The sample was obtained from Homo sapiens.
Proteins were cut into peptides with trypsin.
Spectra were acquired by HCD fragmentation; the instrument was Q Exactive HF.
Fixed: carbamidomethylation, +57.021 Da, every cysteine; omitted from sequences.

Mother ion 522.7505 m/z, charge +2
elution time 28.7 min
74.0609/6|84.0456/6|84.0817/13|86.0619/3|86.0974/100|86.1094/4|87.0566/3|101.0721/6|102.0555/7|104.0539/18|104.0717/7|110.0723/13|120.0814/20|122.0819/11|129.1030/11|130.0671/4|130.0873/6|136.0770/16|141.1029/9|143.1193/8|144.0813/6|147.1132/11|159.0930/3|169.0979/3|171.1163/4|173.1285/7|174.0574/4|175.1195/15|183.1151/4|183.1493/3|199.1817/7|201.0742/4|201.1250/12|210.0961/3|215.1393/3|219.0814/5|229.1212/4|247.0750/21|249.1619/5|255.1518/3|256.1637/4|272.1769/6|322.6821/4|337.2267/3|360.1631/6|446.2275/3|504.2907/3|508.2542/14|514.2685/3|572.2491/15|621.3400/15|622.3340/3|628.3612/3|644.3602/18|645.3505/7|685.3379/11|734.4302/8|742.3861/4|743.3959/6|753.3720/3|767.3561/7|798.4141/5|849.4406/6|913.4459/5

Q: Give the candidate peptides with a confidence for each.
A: {"MDILSYM[Oxidation]R": "99%"}

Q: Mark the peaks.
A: 86.0974 = L/I immonium, 104.0539 = M immonium, 136.0770 = Y immonium, 175.1195 = y1, 219.0814 = a2, 247.0750 = b2, 360.1631 = b3, 508.2542 = y4-CH4SO, 572.2491 = y4, 621.3400 = y5-CH4SO, 685.3379 = y5, 798.4141 = y6, 913.4459 = y7

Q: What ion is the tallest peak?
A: Identity of m/z 86.0974: L/I immonium - the immonium ion of leucine or isoleucine.

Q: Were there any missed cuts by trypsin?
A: There are none.

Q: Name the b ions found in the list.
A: b2 and b3.